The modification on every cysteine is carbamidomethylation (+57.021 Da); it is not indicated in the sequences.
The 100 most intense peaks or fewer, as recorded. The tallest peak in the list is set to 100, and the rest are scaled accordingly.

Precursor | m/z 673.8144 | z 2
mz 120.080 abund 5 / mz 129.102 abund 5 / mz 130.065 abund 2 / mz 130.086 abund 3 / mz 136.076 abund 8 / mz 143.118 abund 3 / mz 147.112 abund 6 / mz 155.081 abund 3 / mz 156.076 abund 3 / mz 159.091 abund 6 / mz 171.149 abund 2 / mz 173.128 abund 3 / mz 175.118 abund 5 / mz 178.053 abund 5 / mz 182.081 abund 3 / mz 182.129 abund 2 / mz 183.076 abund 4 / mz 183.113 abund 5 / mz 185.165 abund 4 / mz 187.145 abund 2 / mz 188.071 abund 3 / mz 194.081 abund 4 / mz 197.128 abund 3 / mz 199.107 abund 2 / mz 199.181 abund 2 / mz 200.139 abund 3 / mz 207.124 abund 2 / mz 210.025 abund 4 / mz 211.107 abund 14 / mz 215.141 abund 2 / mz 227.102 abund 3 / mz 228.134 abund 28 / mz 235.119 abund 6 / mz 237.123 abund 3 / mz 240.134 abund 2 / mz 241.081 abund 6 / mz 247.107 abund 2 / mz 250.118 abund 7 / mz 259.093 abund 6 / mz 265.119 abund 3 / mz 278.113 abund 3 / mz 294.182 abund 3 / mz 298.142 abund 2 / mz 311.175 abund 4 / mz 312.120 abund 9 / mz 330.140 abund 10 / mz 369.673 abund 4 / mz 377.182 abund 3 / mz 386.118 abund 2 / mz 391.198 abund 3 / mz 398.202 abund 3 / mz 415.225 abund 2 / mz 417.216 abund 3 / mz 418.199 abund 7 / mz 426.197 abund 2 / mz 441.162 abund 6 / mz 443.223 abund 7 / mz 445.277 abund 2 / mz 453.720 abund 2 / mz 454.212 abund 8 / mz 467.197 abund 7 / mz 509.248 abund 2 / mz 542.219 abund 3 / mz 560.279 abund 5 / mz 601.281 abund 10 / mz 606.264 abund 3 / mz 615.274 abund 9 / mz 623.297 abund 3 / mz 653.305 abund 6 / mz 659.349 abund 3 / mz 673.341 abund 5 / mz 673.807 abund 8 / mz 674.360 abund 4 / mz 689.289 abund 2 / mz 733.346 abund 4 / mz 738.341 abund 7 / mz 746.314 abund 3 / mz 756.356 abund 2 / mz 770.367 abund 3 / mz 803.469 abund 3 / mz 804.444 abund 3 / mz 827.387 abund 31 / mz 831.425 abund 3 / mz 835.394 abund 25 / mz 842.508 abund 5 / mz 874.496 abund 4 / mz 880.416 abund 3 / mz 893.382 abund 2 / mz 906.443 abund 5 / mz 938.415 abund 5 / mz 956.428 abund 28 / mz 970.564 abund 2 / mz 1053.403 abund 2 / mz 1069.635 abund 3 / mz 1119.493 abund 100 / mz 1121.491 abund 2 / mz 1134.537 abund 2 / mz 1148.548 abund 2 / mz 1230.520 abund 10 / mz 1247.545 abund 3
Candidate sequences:
  VQYEGFRPGMY 0.99
PTMs: none | Formula: C62H87N15O17S | Monoisotopic mass: 1345.6125 Da | Mass error: +1.3 ppm | Intensity explained: 45% | Cleavages seen: 8 of 10 | Source protein: MKIAA0187 protein (Bms1, Q6ZQH0) | Organism: Mus musculus | Measured neutral mass: 1345.614 Da | Specificity: one end was not made by the enzyme
Identified fragments:
  120.080 F immonium
  136.076 Y immonium
  155.081 internal PG
  182.081 y1
  200.139 a2
  211.107 b2-NH3
  228.134 b2
  391.198 b3
  467.197 y4
  509.248 b9-NH3++
  606.264 y5-NH3
  615.274 y10-H2O++
  623.297 y5
  770.367 y6
  827.387 y7
  938.415 y8-H2O
  956.428 y8
  1119.493 y9
  1230.520 y10-NH3
  1247.545 y10

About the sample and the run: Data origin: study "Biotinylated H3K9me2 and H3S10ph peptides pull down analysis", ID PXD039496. The sample comes from Mus musculus. Sample details: strain: EGFP-SSC cell line; material: spermatogonial stem cell lysate; treatment: H3K9me2 peptide bait; time: 48 h differentiation co-culture; extract: biotin-streptavidin peptide pull-down, on-bead digest. The peptides come from proteins digested with trypsin. Acquisition was done on Orbitrap Fusion Lumos. Charge deconvolution was applied to those fragments whose charge was readable.